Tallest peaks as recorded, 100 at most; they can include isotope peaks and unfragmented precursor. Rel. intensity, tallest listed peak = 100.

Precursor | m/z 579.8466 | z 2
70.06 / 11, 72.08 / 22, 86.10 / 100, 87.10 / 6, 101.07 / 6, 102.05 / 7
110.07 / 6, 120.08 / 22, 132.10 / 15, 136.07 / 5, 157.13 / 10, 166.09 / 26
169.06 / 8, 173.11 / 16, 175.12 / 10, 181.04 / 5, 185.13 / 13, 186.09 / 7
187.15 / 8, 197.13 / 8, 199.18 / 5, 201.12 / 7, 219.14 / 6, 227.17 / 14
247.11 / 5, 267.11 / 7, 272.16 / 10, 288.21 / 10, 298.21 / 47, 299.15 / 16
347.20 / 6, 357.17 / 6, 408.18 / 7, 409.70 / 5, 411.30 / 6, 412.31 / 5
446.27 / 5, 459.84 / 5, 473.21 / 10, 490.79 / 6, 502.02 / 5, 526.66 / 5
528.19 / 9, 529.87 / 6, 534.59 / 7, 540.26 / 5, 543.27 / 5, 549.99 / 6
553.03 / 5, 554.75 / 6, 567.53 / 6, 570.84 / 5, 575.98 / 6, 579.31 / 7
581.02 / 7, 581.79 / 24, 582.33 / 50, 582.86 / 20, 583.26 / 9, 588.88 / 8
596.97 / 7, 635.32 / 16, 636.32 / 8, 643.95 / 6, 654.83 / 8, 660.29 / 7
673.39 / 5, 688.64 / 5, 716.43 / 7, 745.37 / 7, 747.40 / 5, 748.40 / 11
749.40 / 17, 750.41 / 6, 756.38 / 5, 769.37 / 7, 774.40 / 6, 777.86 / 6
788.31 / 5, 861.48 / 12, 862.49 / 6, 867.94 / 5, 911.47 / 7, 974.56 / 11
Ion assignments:
| m/z | ion |
|---|---|
| 175.12 | y1 +R |
| 288.21 | y2 +L |
| 635.32 | y5 +DMT |
| 748.40 | y6 +L |
| 861.48 | y7 +L |
| 974.56 | y8 +L |
| 185.13 | b2 +IA |
| 298.21 | b3 +L |
| 411.30 | b4 +L |
| 157.13 | a2 |
| 570.84 | precursor-H2O++ |
| 86.10 | immonium L/I |
| 636.32 | y5 isotope |
| 862.49 | y7 isotope |
Proposed sequence: IALLLDMTLR 99%
Elemental formula: C52H95N13O14S
Calculated monoisotopic mass: 1157.6842 Da
Mass error: -4.8 ppm
Intensity explained: 30%
Bonds covered: 6 of 9
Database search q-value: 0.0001
Protein: DNA-directed RNA polymerase subunit beta' (rpoC, G4STM4)
Neutral mass: 1157.679 Da
Residues whose order the peaks leave open: I1-A2, D6-T8

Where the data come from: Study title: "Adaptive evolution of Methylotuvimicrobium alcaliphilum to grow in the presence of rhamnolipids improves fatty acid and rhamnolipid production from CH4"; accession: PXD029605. The sample under study is from Methylotuvimicrobium alcaliphilum 20Z. The study asks how a Methylotuvimicrobium alcaliphilum strain adapted by laboratory evolution to tolerate rhamnolipids differs from its parent when grown on methane without rhamnolipids. The wild-type and adapted (DASS) strains were grown in triplicate in Pi medium under methane–air, and cells were harvested at 24 and 48 h for whole-proteome analysis. Proteomic results were combined with metabolite and fatty acid measurements. Experimental condition: material: cells; medium: Pi medium with methane. Digestion: trypsin. Measurements were performed with 6550 iFunnel Q-TOF LC/MS as the instrument.